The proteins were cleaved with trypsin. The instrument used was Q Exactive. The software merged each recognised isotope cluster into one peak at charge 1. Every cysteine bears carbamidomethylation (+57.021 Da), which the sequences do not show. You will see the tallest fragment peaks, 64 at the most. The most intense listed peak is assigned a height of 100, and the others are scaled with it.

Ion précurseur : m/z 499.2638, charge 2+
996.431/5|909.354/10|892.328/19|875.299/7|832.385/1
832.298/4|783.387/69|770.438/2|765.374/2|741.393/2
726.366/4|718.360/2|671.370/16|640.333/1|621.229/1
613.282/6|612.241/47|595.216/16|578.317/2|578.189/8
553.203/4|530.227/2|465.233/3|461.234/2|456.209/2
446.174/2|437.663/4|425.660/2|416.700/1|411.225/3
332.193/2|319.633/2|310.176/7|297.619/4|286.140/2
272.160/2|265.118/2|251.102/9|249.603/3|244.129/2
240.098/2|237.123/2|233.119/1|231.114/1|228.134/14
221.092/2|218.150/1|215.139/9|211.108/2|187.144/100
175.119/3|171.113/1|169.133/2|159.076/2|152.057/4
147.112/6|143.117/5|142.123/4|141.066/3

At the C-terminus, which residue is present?
Lysine, i.e. K.

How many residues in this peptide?
Its length is 9 residues.

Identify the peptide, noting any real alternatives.
1) TIGLDSTYK	confident

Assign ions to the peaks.
a(2) (187.144), y(7) (783.387), b(2) (215.139), y(2) (310.176), y(1) (147.112), y(5) (613.282), IG-28 internal (143.117), y(6) (726.366), y(3) (411.225), b(3) (272.160), y(7)-18 (765.374), TY internal (265.118), TY-28 internal (237.123), GLD internal (286.140), IG internal (171.113)

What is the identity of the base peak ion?
That's a(2) at m/z 187.144, in other words the first 2 residues (TI), charge 1+, minus CO.

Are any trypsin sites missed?
Zero missed sites.